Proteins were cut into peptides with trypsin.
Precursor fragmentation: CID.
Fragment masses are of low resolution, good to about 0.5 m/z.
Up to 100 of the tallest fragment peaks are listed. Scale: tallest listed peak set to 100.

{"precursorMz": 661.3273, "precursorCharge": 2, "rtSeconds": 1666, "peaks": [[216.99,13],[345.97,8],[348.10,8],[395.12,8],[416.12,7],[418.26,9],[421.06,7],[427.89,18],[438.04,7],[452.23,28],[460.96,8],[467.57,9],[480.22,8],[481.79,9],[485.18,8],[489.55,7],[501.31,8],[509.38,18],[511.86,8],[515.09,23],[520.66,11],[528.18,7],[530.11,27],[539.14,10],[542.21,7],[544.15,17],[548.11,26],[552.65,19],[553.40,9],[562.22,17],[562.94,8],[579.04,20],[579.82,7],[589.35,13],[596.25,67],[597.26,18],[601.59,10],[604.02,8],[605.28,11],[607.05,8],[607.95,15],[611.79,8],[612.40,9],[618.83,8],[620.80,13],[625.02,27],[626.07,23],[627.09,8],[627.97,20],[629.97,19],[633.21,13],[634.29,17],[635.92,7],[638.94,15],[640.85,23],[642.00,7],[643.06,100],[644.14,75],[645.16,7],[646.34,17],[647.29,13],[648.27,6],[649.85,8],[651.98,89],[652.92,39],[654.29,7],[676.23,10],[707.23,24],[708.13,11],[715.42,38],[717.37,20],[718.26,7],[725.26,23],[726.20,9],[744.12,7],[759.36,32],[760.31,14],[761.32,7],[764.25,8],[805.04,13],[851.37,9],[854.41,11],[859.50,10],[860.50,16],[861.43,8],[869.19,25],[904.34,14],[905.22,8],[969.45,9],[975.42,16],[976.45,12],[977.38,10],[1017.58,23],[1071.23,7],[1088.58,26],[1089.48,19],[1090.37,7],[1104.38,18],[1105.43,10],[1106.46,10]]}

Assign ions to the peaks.
| m/z | ion |
|---|---|
| 418.26 | y4 |
| 646.34 | y6 |
| 717.37 | y7 |
| 854.41 | y8 |
| 427.89 | y8²⁺ |
| 969.45 | y9 |
| 605.28 | b6 |
| 676.23 | b7 |
| 904.34 | b9 |
| 1017.58 | b10 |
| 1088.58 | b11 |
| 651.98 | precursor-H2O²⁺ |
| 718.26 | y7 isotope |
| 905.22 | b9 isotope |
| 1089.48 | b11 isotope |

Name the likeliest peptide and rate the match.
[Gln->pyro-Glu]-QAVADHANNLASK
Confidence: 0.98

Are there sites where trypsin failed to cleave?
None.

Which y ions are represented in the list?
y4, y6, y7, y8 and y9.

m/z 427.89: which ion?
That's y8²⁺ at m/z 427.89, in other words the last 8 residues (HANNLASK), charge 2+.

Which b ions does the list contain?
b6, b7, b9, b10 and b11.